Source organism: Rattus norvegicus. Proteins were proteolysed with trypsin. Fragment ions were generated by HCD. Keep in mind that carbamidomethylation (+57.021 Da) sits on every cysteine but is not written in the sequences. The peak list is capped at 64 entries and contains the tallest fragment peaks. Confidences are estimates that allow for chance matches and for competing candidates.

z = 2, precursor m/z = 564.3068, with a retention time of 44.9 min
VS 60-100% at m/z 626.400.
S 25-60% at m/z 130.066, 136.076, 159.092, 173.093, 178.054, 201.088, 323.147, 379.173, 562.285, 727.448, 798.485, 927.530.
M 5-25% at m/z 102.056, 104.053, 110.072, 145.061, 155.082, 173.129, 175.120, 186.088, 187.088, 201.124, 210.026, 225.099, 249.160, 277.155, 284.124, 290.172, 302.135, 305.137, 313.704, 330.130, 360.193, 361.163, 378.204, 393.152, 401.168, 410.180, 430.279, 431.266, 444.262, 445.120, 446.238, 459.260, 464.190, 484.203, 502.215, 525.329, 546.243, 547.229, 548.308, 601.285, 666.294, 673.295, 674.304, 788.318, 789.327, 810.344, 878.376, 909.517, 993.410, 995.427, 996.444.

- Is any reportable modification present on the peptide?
  No reportable modification.

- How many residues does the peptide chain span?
  Peptide length = 11 residues.

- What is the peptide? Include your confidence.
  AEEATPVAALR - 0.99

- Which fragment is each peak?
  {"y6": 626.400, "b2": 201.088, "a2": 173.093, "y8": 798.485, "y7": 727.448, "y9": 927.530, "b3": 330.130, "y6^2": 313.704, "b4": 401.168, "y1": 175.120, "y4": 430.279, "y9-18": 909.517, "b5": 502.215, "b5-18": 484.203, "a3": 302.135, "immonium E": 102.056}

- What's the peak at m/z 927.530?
  m/z 927.530 corresponds to y9, i.e. the last 9 residues (EATPVAALR), charge 1+.

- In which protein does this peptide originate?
  Erythrocyte membrane protein band 4.1-like 3 (Epb41l3, A6KF70), residues 509 to 519 (shared; other genes: 1).

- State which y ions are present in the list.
  y1, y4, y6, y7, y8 and y9.

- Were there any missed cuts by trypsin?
  No, none.